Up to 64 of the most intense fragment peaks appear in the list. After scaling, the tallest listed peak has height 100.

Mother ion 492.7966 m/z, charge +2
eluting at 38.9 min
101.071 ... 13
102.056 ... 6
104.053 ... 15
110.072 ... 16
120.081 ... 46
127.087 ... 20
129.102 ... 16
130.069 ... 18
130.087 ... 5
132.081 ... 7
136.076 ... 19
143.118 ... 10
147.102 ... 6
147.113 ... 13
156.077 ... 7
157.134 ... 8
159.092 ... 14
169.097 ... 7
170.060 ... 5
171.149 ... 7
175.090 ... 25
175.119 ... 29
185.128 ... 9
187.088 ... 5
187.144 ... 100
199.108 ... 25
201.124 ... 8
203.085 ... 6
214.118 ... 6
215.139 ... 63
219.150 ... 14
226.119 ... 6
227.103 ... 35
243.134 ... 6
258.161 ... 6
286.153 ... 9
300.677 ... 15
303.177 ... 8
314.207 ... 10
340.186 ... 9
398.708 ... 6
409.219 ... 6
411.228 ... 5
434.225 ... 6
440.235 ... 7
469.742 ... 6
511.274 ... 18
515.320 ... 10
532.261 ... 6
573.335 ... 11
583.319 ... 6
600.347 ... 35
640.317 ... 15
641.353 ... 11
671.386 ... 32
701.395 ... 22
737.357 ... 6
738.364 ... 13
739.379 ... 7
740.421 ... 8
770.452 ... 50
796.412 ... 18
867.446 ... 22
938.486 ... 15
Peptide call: TLVAPQSIR (prob. 99%)
Mods: none
Elemental formula: C43H77N13O13
Theoretical neutral mass: 983.5764 Da
Share of listed intensity explained: 36%
Cleavages seen: 4 of 8
Order taken from the database: T1-L2, P5-I8
Identified fragments:
175.119 → y1
600.347 → y5
300.677 → y5++
671.386 → y6
770.452 → y7
215.139 → b2
314.207 → b3
583.319 → y5-NH3
187.144 → a2
101.071 → immonium Q

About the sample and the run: Species: Chlamydomonas reinhardtii. The sample: strain: 21gr (CC-1690, mt+); genotype: wild type; material: cilia. Protease: trypsin. Instrument: Q Exactive HF (fragmentation by HCD).